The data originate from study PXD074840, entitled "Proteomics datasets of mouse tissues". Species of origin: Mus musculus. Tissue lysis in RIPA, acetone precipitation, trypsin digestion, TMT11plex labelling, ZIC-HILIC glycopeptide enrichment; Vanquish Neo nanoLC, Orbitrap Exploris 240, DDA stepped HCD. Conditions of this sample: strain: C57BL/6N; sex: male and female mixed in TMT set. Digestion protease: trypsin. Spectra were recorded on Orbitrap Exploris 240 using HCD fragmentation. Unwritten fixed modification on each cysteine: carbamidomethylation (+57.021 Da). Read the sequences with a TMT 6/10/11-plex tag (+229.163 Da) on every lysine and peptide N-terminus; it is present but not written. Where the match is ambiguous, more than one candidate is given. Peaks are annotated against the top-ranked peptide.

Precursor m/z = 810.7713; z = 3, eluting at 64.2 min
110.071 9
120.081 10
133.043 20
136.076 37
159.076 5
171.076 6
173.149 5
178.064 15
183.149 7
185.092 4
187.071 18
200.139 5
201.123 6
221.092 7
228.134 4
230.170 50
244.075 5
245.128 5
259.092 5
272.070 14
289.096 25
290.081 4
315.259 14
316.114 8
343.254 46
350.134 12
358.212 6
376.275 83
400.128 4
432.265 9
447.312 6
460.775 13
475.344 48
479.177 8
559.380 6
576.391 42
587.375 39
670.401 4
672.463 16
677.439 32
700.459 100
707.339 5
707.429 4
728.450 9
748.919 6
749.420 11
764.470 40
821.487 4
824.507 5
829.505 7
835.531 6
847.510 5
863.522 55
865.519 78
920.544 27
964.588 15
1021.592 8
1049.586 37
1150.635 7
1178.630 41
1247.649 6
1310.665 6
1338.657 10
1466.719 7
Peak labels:
- y1 +K, 376.275
- y2 +V, 475.344
- y3 +T, 576.391
- y4 +T, 677.439
- y5 +S, 764.470
- y6 +T, 865.519
- y7 +V, 964.588
- b1 +L, 343.254
- b3 +PF, 587.375
- b4 +I, 700.459
- b5 +Y, 863.522
- b6 +G, 920.544
- b7 +E, 1049.586
- b8 +E, 1178.630
- b9 +C, 1338.657
- b10 +Q, 1466.719
- y6-H2O, 847.510
- a1, 315.259
- a3, 559.380
- a4, 672.463
- a5, 835.531
- a7, 1021.592
- a8, 1150.635
- a9, 1310.665
- int GE-CO, 159.076
- int GE, 187.071
- int QV-CO, 200.139
- int VT, 201.123
- int YG, 221.092
- int QV, 228.134
- int PF, 245.128
- int EE, 259.092
- int EC-H2O, 272.070
- int CQ, 289.096
- int EC, 290.081
- int GEE, 316.114
- int YGE, 350.134
- int PFI, 358.212
- int YGEE, 479.177
- int PFIYGE, 707.339
- immonium F, 120.081
- immonium C(cam), 133.043
- immonium Y, 136.076
- cleaved tag, 230.170
Top hit: LPFIYGEECQVTSTTVK
ID confidence: firm, 99%
Also possible: none found
Modifications: only the fixed ones | Calculated monoisotopic mass: 2429.2918 Da | Error: +0.1 ppm | Matched intensity: 88% | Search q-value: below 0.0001 | Neutral mass: 2429.292 Da | Stretches of unproven order: P2-F3